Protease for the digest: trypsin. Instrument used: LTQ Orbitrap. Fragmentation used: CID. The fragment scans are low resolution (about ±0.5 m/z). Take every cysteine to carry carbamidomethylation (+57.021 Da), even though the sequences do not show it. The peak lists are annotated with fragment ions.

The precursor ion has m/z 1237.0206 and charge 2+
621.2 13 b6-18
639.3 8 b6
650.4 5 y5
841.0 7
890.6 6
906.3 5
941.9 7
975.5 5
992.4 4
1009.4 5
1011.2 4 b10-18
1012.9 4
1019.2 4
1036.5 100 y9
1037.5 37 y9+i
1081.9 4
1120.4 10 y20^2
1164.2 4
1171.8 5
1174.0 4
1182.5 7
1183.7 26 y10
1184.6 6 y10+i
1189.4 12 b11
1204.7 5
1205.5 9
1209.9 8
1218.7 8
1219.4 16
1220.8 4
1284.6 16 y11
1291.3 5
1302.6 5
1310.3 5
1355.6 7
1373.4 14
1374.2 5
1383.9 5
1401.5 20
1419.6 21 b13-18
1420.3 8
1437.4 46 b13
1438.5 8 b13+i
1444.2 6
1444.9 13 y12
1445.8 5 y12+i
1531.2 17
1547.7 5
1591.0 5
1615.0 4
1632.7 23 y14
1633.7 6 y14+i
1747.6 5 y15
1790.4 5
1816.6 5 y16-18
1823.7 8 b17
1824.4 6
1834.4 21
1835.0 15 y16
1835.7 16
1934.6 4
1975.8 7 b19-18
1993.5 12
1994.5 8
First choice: SM[+15.9949]SSMVSDTSCTFPSSDGIFWK
Chance of being right: 0.65
Other contenders: SMSSM[+15.9949]VSDTSCTFPSSDGIFWK, 0.35
The site of the modification is ambiguous.
Precursor neutral mass: 2472.027 Da